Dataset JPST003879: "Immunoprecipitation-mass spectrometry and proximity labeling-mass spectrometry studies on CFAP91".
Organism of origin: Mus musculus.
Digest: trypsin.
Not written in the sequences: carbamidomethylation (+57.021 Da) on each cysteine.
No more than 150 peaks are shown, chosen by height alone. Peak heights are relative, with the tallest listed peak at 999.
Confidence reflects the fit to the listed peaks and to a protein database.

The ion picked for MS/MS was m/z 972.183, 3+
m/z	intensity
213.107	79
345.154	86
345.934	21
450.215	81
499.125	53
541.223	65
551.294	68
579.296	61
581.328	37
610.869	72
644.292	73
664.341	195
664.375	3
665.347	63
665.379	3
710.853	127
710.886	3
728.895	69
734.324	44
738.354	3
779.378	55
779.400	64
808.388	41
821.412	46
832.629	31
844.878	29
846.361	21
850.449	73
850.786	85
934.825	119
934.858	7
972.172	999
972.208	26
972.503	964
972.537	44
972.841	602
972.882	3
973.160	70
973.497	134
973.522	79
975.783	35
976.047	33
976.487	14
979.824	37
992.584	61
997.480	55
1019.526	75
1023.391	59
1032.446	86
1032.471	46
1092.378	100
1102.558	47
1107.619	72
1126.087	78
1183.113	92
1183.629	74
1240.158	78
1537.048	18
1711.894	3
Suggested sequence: not identified